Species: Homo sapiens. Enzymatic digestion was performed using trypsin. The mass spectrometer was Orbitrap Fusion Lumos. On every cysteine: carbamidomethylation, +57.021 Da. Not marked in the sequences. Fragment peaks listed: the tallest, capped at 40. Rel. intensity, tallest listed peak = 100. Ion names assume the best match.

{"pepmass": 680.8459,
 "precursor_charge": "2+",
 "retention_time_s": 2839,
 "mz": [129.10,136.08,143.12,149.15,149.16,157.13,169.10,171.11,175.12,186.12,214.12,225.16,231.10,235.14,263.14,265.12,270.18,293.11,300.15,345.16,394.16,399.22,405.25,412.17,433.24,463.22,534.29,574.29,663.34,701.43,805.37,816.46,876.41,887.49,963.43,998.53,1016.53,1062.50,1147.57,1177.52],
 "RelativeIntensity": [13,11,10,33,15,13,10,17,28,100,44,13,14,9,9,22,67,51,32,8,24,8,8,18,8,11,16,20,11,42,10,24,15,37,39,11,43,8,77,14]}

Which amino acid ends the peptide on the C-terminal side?
Arginine, i.e. R.

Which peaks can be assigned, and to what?
186.12: a2, 1147.57: y10, 214.12: b2, 1016.53: y9, 701.43: y6, 887.49: y8, 175.12: y1, 816.46: y7, 574.29: y10++, 171.11: int. GI, 998.53: y9-H2O, 143.12: int. GI-CO, 345.16: b3

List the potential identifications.
NVMEADGIKLDR (99%)

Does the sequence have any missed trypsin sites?
Missed cleavage count: 1; located after K9.

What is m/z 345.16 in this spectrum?
You are looking at b3 at m/z 345.16, which corresponds to the first 3 residues (NVM), charge 1+.